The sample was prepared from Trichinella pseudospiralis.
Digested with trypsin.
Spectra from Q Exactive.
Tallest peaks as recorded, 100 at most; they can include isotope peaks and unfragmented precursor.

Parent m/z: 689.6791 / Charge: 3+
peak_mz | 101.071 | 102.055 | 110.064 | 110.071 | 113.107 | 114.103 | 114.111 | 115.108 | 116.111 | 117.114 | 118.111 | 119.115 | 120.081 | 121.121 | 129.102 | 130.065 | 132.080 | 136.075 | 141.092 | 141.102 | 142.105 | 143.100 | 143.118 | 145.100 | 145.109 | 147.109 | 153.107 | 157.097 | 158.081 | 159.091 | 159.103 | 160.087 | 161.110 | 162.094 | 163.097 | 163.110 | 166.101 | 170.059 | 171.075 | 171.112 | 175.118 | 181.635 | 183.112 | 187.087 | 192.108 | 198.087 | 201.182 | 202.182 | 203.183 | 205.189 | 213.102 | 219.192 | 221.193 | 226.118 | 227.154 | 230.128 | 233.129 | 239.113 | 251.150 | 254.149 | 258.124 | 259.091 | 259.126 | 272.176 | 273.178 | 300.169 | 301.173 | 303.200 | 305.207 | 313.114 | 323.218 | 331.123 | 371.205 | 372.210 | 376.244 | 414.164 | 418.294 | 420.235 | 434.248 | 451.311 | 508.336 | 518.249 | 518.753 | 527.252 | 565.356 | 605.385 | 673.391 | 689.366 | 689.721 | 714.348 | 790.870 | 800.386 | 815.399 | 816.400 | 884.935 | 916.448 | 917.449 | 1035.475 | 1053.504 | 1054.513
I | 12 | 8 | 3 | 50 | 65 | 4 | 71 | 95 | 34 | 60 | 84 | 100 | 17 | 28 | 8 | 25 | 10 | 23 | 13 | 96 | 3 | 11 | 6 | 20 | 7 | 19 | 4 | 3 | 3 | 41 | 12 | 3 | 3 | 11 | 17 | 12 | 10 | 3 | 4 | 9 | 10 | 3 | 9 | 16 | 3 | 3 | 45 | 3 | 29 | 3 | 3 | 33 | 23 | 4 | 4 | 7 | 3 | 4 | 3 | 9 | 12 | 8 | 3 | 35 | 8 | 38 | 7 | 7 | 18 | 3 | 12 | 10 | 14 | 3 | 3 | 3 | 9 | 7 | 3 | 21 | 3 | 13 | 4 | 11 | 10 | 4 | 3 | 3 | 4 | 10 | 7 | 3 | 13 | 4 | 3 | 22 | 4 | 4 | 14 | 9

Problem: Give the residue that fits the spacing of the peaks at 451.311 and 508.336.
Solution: gap=57.025; residue=glycine (G); residue mass=57.021

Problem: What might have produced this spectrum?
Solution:
  IWAVTDNTLHTTC[Methylthio]GGK[iTRAQ8plex] (99%)

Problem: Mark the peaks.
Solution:
451.311  y1
508.336  y2
565.356  y3
714.348  y4
815.399  y5
916.448  y6
1053.504  y7
527.252  y7++
300.169  b2
371.205  b3
800.386  b7
518.249  y7-H2O++
790.870  y12-NH3++
272.176  a2
313.114  internal TDN-H2O
331.123  internal TDN
110.071  immonium H
159.091  immonium W
113.107  reporter ion
114.103  reporter ion
114.111  reporter ion
115.108  reporter ion
116.111  reporter ion
117.114  reporter ion
118.111  reporter ion
119.115  reporter ion
121.121  reporter ion
273.178  a2 isotope
301.173  b2 isotope
372.210  b3 isotope
518.753  y7-H2O++ isotope
816.400  y5 isotope
917.449  y6 isotope
1054.513  y7 isotope

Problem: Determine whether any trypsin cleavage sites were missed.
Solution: Zero missed sites.

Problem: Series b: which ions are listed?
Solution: b2, b3 and b7.